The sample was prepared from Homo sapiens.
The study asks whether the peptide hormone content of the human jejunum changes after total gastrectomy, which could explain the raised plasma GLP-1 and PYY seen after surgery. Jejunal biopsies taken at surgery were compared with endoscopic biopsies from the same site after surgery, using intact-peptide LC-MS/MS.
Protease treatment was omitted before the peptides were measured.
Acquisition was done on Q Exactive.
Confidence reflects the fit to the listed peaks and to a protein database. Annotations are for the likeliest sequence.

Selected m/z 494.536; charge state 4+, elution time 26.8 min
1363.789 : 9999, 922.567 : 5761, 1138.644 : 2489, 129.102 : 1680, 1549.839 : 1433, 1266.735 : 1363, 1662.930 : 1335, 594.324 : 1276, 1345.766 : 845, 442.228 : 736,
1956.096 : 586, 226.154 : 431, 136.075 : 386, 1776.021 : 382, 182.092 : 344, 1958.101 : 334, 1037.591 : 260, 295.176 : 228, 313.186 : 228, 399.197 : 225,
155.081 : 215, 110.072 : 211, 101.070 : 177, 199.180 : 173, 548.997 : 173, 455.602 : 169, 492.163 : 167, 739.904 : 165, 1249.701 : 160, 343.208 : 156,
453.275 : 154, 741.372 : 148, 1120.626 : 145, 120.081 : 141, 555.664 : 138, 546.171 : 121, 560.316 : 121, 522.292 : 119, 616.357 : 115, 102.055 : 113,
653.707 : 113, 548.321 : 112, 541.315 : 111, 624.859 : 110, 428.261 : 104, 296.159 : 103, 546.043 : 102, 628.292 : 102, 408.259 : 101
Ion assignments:
ion	m/z
y8	922.567
y9	1037.591
y10	1138.644
y11	1266.735
y12	1363.789
y13++	739.904
y14	1549.839
y15	1662.930
y16	1776.021
y17+++	616.357
b3	313.186
y8-NH3++	453.275
y10-H2O	1120.626
y11-NH3	1249.701
y11-H2O++	624.859
y12-H2O	1345.766
b2-H2O	182.092
b3-H2O	295.176
b3-NH3	296.159
b4-H2O	408.259
b6-H2O	594.324
a1	101.070
internal PK	226.154
internal DPKT	442.228
imm. H	110.072
Candidates:
1. QAIIADPKTDHRLGKVGR, confident, 99%
Explained intensity: 83%
Species: Homo sapiens
Observed mass: 1974.115 Da
Residues whose order the peaks leave open: H11-R18